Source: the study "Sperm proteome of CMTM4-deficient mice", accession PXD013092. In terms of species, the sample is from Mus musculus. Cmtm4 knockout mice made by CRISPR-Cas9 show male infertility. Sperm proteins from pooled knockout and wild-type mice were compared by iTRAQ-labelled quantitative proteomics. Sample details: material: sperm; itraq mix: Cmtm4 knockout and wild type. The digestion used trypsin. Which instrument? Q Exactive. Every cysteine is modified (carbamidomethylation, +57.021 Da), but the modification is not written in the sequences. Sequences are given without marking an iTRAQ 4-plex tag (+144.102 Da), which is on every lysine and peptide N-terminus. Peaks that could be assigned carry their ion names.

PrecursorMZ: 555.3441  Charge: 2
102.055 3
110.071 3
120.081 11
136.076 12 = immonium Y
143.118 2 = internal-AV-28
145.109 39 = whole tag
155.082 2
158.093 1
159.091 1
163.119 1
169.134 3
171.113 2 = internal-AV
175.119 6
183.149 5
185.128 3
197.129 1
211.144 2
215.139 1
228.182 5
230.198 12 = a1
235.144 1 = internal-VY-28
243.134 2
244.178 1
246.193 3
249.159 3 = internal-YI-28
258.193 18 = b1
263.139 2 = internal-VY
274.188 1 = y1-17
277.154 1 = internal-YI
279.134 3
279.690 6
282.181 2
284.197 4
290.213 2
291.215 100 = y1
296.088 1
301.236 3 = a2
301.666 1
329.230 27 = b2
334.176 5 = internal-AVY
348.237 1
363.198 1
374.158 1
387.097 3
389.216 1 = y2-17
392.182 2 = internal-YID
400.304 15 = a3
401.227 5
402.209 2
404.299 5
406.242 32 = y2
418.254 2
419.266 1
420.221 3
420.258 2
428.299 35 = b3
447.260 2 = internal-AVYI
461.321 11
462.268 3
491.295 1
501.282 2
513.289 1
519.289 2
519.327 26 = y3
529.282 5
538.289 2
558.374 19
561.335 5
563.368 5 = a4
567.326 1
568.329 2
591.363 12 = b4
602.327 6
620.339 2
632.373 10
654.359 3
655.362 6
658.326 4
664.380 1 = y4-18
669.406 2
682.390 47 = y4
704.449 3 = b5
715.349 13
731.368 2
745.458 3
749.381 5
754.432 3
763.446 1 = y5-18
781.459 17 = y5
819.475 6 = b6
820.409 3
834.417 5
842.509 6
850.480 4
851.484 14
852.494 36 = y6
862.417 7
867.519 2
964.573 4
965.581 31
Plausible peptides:
#1 LAVYIDK: confident
Modifications: only the fixed ones | Calculated mass: 1108.6736 Da | Explained intensity: 61% | Backbone bonds with an ion: 6 of 6 | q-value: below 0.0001 | From protein: Lamin-B1 (Lmnb1, P14733) | Taxon: Mus musculus | Measured neutral mass: 1108.674 Da | Order taken from the database: none